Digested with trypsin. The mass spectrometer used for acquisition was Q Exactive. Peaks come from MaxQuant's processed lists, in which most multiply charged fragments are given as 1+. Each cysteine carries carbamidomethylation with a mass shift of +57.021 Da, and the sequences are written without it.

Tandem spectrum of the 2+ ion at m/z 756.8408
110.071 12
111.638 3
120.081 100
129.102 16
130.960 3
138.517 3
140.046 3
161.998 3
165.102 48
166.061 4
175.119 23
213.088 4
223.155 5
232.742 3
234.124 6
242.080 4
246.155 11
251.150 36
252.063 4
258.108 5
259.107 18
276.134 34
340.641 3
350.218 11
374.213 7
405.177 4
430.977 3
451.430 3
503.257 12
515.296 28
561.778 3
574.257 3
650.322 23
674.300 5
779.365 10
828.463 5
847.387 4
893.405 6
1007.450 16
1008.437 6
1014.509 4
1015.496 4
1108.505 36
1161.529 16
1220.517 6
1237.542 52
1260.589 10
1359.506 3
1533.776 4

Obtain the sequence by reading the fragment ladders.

The precursor is at m/z 756.8408, its charge is 2+, and its neutral mass is 1511.667 Da.

Stepping through the y ions from the C-terminus, beginning from water plus a proton (19.018):
y1 175.119: +156.101 = R
y2 246.155: +71.036 = A
y3 374.213: +128.058 = Q
y4 503.257: +129.044 = E
y5 650.322: +147.065 = F
y6 779.365: +129.043 = E
y7 893.405: +114.040 = N
y8 1007.450: +114.045 = N
y9 1108.505: +101.055 = T
y10 1237.542: +129.037 = E
Step from the final y ion to the whole peptide (MH+): 275.13 = a gap that may be F + Q, or K + M(+15.99) (this step gives no order)

b series | from N-terminus | start H+ (1.007):
b2 276.134: +275.127 = a gap that may be F + Q, or K + M(+15.99) (this step gives no order)
b3 405.177: +129.043 = E

These steps get as far as [275.127]ETNNEFEQAR, leaving the gaps open.

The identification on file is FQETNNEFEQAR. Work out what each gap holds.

275.127 = FQ (calculated 275.127)
Whole peptide: calculated 1511.664 Da, measured 1511.667.

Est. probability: 0.99
Assignments: 175.119 y1; 246.155 y2; 374.213 y3; 503.257 y4; 650.322 y5; 779.365 y6; 893.405 y7; 1007.450 y8; 1108.505 y9; 1237.542 y10; 276.134 b2; 405.177 b3; 1220.517 y10-NH3; 674.300 y11-H2O++; 259.107 b2-NH3; 258.108 internal-QE; 120.081 Imm-F